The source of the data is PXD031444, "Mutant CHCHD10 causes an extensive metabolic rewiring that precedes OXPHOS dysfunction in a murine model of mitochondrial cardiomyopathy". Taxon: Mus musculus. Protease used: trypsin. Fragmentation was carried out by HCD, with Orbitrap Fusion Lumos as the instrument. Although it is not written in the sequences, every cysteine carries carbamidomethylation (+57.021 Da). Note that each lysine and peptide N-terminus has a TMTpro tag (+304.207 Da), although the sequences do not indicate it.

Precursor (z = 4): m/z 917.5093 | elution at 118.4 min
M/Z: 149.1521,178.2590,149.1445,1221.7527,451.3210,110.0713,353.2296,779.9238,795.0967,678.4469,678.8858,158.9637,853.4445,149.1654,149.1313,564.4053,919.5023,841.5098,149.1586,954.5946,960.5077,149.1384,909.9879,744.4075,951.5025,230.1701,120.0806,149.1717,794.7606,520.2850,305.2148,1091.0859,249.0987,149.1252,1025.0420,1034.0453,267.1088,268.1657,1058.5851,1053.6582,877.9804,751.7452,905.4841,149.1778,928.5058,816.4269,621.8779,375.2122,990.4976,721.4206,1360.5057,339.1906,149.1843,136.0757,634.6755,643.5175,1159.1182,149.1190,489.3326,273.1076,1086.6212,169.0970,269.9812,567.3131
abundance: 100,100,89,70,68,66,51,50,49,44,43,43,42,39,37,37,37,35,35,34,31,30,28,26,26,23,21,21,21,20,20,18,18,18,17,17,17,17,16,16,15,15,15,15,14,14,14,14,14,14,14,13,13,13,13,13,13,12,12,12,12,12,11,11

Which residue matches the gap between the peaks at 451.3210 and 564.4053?
A difference of 113.0843 is observed; it matches leucine or isoleucine (L/I), residue mass 113.0841.

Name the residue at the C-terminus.
Lysine, K.

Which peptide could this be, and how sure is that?
FDKIEDMAM[Oxidation]LTFLHEPAVLYNLK, probability 99%

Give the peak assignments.
  451.3210 y1
  564.4053 y2
  678.4469 y3
  841.5098 y4
  954.5946 y5
  1053.6582 y6
  1221.7527 y8
  567.3131 b2
  678.8858 b6^2
  744.4075 b7^2
  779.9238 b8^2
  853.4445 b9^2
  909.9879 b10^2
  960.5077 b11^2
  1034.0453 b12^2
  1159.1182 b14^2
  951.5025 b11-H2O^2
  1025.0420 b12-H2O^2
  268.1657 internal PAV
  110.0713 imm(H)
  120.0806 imm(F)
  136.0757 imm(Y)
  305.2148 intact tag

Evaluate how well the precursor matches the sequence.
The error is +1.6 ppm relative to the theoretical m/z of 917.5078.